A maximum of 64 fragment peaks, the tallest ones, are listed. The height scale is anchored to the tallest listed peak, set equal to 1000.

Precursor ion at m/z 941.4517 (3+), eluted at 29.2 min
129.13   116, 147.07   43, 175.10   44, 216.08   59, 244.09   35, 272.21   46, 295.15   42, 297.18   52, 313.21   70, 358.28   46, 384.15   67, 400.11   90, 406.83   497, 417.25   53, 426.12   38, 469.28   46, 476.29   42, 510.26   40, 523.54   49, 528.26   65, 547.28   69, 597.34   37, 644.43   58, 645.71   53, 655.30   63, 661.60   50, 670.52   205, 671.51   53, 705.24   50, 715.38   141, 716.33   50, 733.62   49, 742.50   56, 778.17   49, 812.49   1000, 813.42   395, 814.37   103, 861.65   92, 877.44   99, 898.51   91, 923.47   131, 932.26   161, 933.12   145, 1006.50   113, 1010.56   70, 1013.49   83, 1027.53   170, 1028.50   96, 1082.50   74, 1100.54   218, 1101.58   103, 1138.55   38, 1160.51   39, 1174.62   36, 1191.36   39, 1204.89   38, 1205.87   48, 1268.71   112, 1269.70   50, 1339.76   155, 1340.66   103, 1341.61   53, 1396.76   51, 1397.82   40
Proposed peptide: AKDQPDGTSLSPAQSPSQSQPPAACTPR, 0.99
Modified residues: none
Formula: C116H188N36O44S
Precursor error: +1.1 ppm
Bond coverage: 13 of 27
Precursor neutral mass: 2821.333 Da
Order taken from the database: A1-D6, G7-L10, P12-A13, P16-Q18, S19-Q20, P22-A23, C25-T26
Peak labels:
812.49,y(8)+
406.83,y(8)++
1100.54,b(11)+
670.52,y(13)++
1027.53,y(10)+
1339.76,y(13)+
715.38,y(7)+
923.47,y(9)-NH3+
1268.71,b(13)+
1101.58,b(11)+ isotope
1340.66,y(13)+ isotope
1028.50,y(10)+ isotope
898.51,b(18)++
1013.49,b(10)+
1082.50,b(11)-H2O+
1010.56,y(10)-NH3+
547.28,y(5)+
655.30,b(6)+
742.50,b(15)++
297.18,b(3)-H2O+
1396.76,b(14)+
1269.70,b(13)+ isotope
716.33,y(7)+ isotope
778.17,y(15)++
272.21,y(2)+
358.28,y(7)++
175.10,y(1)+
476.29,y(4)+
1397.82,b(14)+ isotope

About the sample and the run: The sample was sourced from Mus musculus. Digestion protease: trypsin. Spectra were recorded on Orbitrap Fusion using HCD fragmentation. Fragments were measured at unit resolution, so match them within 0.5 m/z.